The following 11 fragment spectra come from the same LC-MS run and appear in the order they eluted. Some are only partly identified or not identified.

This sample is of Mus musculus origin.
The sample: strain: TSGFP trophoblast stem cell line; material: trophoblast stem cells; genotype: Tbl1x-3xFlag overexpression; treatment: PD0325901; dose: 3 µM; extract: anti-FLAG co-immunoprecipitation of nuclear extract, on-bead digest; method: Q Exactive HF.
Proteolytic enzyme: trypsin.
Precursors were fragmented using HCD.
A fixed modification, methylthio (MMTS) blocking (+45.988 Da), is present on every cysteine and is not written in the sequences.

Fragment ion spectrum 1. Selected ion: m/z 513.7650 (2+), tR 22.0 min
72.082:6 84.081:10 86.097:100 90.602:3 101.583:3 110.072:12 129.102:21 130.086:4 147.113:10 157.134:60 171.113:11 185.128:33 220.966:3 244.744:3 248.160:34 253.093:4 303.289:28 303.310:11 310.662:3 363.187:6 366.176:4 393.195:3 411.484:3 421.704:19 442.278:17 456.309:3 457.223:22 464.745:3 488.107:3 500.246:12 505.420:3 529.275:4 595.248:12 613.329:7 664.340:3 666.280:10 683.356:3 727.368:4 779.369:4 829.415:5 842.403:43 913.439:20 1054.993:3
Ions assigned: y1 +K = 147.113, y2 +T = 248.160, y3 +D = 363.187, y4 +H = 500.246, y5 +L = 613.329, y6 +N = 727.368, y7 +N[+0.9840] = 842.403, y7++ = 421.704, y8 +A = 913.439, y8++ = 457.223, b2 +LA = 185.128, b6 = 664.340, b7 +D = 779.369, y1-H2O = 129.102, y1-NH3 = 130.086, a2 = 157.134, int. HD = 253.093, int. LHD = 366.176, imm(K-NH3) = 84.081, imm(L/I) = 86.097, imm(H) = 110.072
Leading candidate: LAN[+0.9840]NLHDTK
Certainty: highly likely
Alternative assignments: none
PTMs: deamidation on N3
Monoisotopic mass: 1025.5142 Da
Bond coverage: 8 of 8
Neutral mass: 1025.515 Da

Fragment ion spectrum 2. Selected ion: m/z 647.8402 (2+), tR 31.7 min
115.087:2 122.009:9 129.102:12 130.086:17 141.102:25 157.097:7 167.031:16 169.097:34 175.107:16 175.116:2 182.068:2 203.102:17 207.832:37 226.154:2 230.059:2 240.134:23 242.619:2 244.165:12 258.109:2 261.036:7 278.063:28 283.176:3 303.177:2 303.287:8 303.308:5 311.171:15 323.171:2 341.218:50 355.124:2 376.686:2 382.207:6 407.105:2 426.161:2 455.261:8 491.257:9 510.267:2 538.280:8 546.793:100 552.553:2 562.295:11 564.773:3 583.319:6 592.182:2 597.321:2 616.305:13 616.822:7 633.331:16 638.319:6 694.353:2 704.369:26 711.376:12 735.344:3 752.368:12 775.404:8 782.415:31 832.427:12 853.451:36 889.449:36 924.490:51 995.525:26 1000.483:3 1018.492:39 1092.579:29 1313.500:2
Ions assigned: y2 +PK = 244.165, y3 +P = 341.218, y4 +N = 455.261, y5 +Q = 583.319, y6 +Q = 711.376, y7 +A = 782.415, y8 +A = 853.451, y9 +A = 924.490, y10 +A = 995.525, y11 +P = 1092.579, y11++ = 546.793, y12++ +T = 597.321, b2 +TT = 203.102, y1-H2O = 129.102, y1-NH3 = 130.086, y2-H2O = 226.154, y11-NH3++ = 538.280, b8-H2O = 694.353, a2 = 175.107, int. PA-CO = 141.102, int. PA = 169.097, int. PAA = 240.134, int. PAAA = 311.171, int. PAAAA = 382.207, int. PAAAAQ = 510.267
Leading candidate: TTPAAAAQQNPPK
Certainty: almost certain
Alternative assignments: none
PTMs: none
Monoisotopic mass: 1293.6677 Da
Bond coverage: 11 of 12
Neutral mass: 1293.666 Da
Termini: one end was not made by the enzyme

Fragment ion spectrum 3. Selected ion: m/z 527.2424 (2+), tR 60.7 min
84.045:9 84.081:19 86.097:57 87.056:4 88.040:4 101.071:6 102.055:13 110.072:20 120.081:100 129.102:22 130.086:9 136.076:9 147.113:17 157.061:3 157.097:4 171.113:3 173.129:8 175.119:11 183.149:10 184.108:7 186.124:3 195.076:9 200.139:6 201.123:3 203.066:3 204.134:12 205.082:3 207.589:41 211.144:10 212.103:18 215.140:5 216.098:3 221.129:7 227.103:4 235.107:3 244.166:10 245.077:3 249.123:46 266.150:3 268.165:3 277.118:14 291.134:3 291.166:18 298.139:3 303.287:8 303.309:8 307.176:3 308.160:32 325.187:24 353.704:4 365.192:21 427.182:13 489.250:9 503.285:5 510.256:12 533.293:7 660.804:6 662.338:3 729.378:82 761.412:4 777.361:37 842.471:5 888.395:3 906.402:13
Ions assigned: y1 +K = 147.113, y2 +G = 204.134, y3 +S = 291.166, y5 +LE = 533.293, y6 +E = 662.338, y7 +D = 777.361, y8 +Q[+0.9840] = 906.402, b2 +FQ[+0.9840] = 277.118, y1-H2O = 129.102, y1-NH3 = 130.086, y2-H2O = 186.124, y8-H2O = 888.395, a2 = 249.123, imm(E-H2O) = 84.045, imm(K-NH3) = 84.081, imm(L/I) = 86.097, imm(D) = 88.040, imm(E) = 102.055, imm(F) = 120.081
Leading candidate: FQ[+0.9840]DELESGK
Certainty: almost certain
Alternative assignments: none
PTMs: deamidation on Q2
Monoisotopic mass: 1052.4662 Da
Bond coverage: 7 of 8
Neutral mass: 1052.470 Da

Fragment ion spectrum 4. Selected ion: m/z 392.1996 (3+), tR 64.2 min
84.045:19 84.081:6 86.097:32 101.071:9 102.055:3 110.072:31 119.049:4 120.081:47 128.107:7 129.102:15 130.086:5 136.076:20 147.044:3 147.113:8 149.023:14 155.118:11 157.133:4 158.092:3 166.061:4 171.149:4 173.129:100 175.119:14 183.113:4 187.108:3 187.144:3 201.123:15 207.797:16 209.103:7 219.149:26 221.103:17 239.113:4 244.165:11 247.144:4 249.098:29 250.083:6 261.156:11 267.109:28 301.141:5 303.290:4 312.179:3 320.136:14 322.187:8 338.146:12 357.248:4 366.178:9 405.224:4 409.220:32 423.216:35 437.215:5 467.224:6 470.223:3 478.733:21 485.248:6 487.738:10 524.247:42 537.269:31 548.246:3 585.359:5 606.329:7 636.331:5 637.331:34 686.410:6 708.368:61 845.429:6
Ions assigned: y1 +R = 175.119, y2 +F = 322.187, y3 +S = 409.220, y4 +D = 524.247, y5 +I = 637.331, y6 +A = 708.368, y7 +H = 845.429, y7++ = 423.216, y8++ +E = 487.738, y9++ +V = 537.269, b2 +TV = 201.123, b4 +EH = 467.224, y1-NH3 = 158.092, y8-H2O++ = 478.733, b2-H2O = 183.113, a2 = 173.129, int. HA = 209.103, int. EH-CO = 239.113, int. EH-H2O = 249.098, int. EH = 267.109, int. EHA-H2O = 320.136, int. EHA = 338.146, int. VEH = 366.178, int. VEHA = 437.215, imm(E-H2O) = 84.045, imm(L/I) = 86.097, imm(E) = 102.055, imm(H) = 110.072, imm(F) = 120.081
Leading candidate: TVEHAIDSFR
Certainty: almost certain
Alternative assignments: none
PTMs: none
Monoisotopic mass: 1173.5778 Da
Bond coverage: 9 of 9
Neutral mass: 1173.577 Da
Termini: one end was not made by the enzyme

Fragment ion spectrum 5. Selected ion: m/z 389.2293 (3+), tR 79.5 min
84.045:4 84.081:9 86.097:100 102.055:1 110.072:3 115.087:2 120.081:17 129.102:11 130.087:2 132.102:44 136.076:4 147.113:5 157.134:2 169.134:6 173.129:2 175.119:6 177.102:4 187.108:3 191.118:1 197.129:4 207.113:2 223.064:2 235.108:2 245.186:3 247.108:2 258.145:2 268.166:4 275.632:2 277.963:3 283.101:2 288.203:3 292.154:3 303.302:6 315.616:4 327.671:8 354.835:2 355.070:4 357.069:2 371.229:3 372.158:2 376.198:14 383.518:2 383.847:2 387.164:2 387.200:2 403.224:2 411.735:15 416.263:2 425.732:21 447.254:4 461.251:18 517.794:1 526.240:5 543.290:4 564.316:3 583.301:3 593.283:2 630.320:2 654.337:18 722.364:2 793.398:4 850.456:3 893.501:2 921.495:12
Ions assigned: y1 +L = 132.102, y2 +L = 245.186, b5 = 583.301, b5++ = 292.154, b6 +A = 654.337, b6++ = 327.671, b7++ +P = 376.198, b8 +V = 850.456, b8++ = 425.732, b9 +A = 921.495, b9++ = 461.251, b10++ +L = 517.794, a9 = 893.501, int. PV-CO = 169.134, int. PV = 197.129, int. APV = 268.166, int. PGYHA = 526.240, imm(K-NH3) = 84.081, imm(L/I) = 86.097, imm(H) = 110.072, imm(Y) = 136.076
Leading candidate: KPGYHAPVALL
Certainty: almost certain
Alternative assignments: none
PTMs: none
Monoisotopic mass: 1164.6655 Da
Bond coverage: 6 of 10
Neutral mass: 1164.666 Da
Termini: one end was not made by the enzyme

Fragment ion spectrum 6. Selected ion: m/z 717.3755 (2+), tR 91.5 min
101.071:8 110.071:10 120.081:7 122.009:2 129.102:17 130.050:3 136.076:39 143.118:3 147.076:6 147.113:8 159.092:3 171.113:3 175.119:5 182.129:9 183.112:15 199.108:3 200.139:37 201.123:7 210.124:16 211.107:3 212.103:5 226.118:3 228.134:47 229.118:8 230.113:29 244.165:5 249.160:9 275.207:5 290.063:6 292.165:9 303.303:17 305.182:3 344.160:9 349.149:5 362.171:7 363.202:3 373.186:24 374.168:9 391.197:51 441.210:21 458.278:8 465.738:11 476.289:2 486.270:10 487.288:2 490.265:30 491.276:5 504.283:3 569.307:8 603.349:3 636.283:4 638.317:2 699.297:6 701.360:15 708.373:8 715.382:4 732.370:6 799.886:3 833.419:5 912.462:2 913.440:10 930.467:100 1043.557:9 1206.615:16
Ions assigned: y2 +PN = 230.113, y3 +N = 344.160, y4 +P = 441.210, y5 +K = 569.307, y6 +Y = 732.370, y7 +T = 833.419, y8 +P = 930.467, y8++ = 465.738, y9 +I = 1043.557, y10 +Y = 1206.615, b2 +QV = 228.134, b3 +Y = 391.197, b4 +I = 504.283, y2-H2O = 212.103, y8-H2O = 912.462, y8-NH3 = 913.440, b2-H2O = 210.124, b2-NH3 = 211.107, b3-H2O = 373.186, b3-NH3 = 374.168, b4-H2O = 486.270, a1 = 101.071, a2 = 200.139, a3 = 363.202, a4 = 476.289, p-H2O++ = 708.373, int. PT-CO = 171.113, int. PT = 199.108, int. YK = 292.165, int. PTY = 362.171, int. PTYK = 490.265, int. PTYKPN = 701.360, imm(Y) = 136.076
Leading candidate: QVYIPTYKPNPN
Certainty: almost certain
Alternative assignments: none
PTMs: none
Monoisotopic mass: 1432.7351 Da
Bond coverage: 9 of 11
Neutral mass: 1432.736 Da
Termini: one end was not made by the enzyme

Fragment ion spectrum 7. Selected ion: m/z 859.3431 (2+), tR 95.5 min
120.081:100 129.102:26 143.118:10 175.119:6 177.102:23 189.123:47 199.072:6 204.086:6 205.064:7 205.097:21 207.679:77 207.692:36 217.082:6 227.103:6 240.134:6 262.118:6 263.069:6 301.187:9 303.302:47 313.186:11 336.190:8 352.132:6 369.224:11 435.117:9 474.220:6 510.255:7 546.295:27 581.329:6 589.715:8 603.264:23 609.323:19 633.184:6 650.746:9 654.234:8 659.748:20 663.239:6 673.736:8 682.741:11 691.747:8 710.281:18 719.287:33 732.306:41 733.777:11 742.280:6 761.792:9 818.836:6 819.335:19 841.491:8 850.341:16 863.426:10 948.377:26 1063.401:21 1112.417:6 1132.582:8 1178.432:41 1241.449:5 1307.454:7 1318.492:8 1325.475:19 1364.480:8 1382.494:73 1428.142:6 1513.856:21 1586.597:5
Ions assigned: y2 +GL = 189.123, y3 +F = 336.190, b4 = 474.220, b5 +E = 603.264, b6 +E = 732.306, b7 +S = 819.335, b8 +E = 948.377, b9 +D = 1063.401, b10 +D = 1178.432, b10++ = 589.715, b11 +M[+15.9949] = 1325.475, b11++ = 663.239, b12 +G = 1382.494, b12++ = 691.747, b14 +FG = 1586.597, b2-H2O = 240.134, b11-H2O = 1307.454, b11-H2O++ = 654.234, b12-CH4SO = 1318.492, b12-H2O = 1364.480, b12-H2O++ = 682.741, p-H2O++ = 850.341, int. GF-CO = 177.102, int. ES-H2O = 199.072, int. M[+15.9949]G = 205.064, int. GF = 205.097, int. ES = 217.082, int. GFG = 262.118, int. DM[+15.9949] = 263.069, int. M[+15.9949]GF = 352.132, int. DDM[+15.9949]G = 435.117, imm(F) = 120.081
Leading candidate: KEESEESEDDM[+15.9949]GFGL
Certainty: almost certain
Alternative assignments: none
PTMs: oxidation on M11
Monoisotopic mass: 1716.6672 Da
Bond coverage: 11 of 14
Neutral mass: 1716.672 Da
Termini: one end was not made by the enzyme

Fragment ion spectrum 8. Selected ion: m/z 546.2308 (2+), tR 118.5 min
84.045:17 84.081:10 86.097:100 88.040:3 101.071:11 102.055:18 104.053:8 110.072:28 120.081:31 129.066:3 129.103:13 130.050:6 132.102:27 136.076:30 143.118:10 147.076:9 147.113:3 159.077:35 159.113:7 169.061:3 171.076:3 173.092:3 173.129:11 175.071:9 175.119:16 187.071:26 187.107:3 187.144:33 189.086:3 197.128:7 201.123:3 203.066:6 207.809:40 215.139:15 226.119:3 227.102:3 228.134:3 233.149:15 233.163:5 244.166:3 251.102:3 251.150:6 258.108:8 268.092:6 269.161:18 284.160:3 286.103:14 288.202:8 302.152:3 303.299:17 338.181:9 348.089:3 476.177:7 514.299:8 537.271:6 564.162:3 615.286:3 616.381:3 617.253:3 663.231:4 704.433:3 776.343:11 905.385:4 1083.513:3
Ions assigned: y1 +L = 132.102, y2 +H = 269.161, y7 = 776.343, y8 +E = 905.385, b2 +DA = 187.071, y2-H2O = 251.150, b2-H2O = 169.061, a1 = 88.040, a2 = 159.077, int. AEG = 258.108, imm(E-H2O) = 84.045, imm(L/I) = 86.097, imm(E) = 102.055, imm(H) = 110.072
Leading candidate: DAEGSTCLHL
Certainty: about even
Alternative assignments: none
Neutral mass: 1090.447 Da

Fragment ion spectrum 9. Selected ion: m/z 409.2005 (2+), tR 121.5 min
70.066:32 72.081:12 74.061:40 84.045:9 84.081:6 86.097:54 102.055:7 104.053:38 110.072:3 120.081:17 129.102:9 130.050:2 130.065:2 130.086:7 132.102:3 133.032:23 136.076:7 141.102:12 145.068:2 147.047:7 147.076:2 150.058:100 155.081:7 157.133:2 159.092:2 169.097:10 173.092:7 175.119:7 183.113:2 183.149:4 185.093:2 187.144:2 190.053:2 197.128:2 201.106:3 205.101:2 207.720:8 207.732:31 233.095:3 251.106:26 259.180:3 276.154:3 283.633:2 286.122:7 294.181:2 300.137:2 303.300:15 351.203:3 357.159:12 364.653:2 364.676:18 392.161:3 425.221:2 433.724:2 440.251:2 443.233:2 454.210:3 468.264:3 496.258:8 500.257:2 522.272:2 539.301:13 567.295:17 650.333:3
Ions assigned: y1 +M = 150.058, y2 +T = 251.106, b2 +AP = 169.097, b3 +M = 300.137, b4 +G = 357.159, b5 +P = 454.210, b6 +L = 567.295, y2-H2O = 233.095, y4-H2O = 443.233, y5-H2O = 500.257, b7-H2O = 650.333, a2 = 141.102, a6 = 539.301, int. GP = 155.081, int. PMG = 286.122, int. PMGPL = 496.258, imm(P) = 70.066, imm(T) = 74.061, imm(L/I) = 86.097, imm(M) = 104.053
Leading candidate: APMGPLTM
Certainty: almost certain
Alternative assignments: none
PTMs: none
Monoisotopic mass: 816.3874 Da
Bond coverage: 6 of 7
Neutral mass: 816.386 Da
Termini: one end was not made by the enzyme

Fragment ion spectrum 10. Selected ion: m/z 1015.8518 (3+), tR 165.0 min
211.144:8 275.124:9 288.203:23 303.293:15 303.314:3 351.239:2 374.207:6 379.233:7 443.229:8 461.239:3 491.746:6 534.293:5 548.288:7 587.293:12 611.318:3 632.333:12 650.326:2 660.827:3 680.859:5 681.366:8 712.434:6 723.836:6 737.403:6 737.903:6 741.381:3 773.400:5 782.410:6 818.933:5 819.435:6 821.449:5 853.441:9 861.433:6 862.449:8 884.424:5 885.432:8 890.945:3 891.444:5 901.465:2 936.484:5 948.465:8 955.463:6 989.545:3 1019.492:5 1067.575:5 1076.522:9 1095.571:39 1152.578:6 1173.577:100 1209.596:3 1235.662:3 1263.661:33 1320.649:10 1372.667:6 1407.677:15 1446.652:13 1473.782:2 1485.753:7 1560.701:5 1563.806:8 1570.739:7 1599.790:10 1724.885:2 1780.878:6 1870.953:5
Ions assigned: y2 +LR = 288.203, y6 = 712.434, y7 +C = 861.433, y8 +S = 948.465, y9 +A = 1019.492, y10 +G = 1076.522, y11 +P = 1173.577, y11++ = 587.293, y12 +F = 1320.649, y12++ = 660.827, y13 +S = 1407.677, y14 +Y = 1570.739, y16 +PL = 1780.878, y16++ = 890.945, b2 +HH = 275.124, b6 = 741.381, b8 +SG = 885.432, b9++ +P = 491.746, b10 +L = 1095.571, b10++ = 548.288, b12 +PA = 1263.661, b12++ = 632.333, b13++ +P = 680.859, b14++ +L = 737.403, b15++ +Y = 818.933, b16++ +S = 862.449, b17 +F = 1870.953, b16-H2O++ = 853.441, a10 = 1067.575, a12 = 1235.662, int. PL = 211.144, int. PLY = 374.207, int. PLPA = 379.233, int. PLYS = 461.239, int. PQQLSG = 611.318, b13++ isotope = 681.366, b14++ isotope = 737.903, b15++ isotope = 819.435, y16++ isotope = 891.444
Leading candidate: HHPQQLSGPLPAPLYSFPGASCPVLDLR picked at isotope +2
Certainty: almost certain
Alternative assignments: none
PTMs: only the fixed ones
Monoisotopic mass: 3042.5208 Da
Bond coverage: 17 of 27
Neutral mass: 3044.534 Da (M+2 peak)

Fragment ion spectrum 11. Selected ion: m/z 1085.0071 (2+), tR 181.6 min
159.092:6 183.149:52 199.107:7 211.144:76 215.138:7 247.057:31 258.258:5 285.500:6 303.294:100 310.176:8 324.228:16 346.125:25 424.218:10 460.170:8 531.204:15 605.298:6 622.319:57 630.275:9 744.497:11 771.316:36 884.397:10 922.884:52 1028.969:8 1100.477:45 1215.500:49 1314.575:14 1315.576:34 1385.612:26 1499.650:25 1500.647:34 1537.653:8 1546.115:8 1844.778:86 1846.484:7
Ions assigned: y2 +YK = 310.176, y3 +N = 424.218, y5 +PT = 622.319, y6 +C = 771.316, y7 +L = 884.397, y9 +SE = 1100.477, y10 +D = 1215.500, y11 +V = 1314.575, y12 +A = 1385.612, y13 +N = 1499.650, y16 +PCV = 1844.778, y16++ = 922.884, b2 +IP = 211.144, b3 +I = 324.228, y5-NH3 = 605.298, a2 = 183.149, int. PT = 199.107, int. PC = 247.057, int. PCV = 346.125, int. PCVN = 460.170, int. PCVNA = 531.204, int. PCVNAV = 630.275, y11 isotope = 1315.576, y13 isotope = 1500.647
Leading candidate: IPIPCVNAVDSELCPTNYK picked at isotope +1
Certainty: highly likely
Alternative assignments: none
PTMs: only the fixed ones
Monoisotopic mass: 2166.9822 Da
Bond coverage: 12 of 18
Neutral mass: 2168.000 Da (M+1 peak)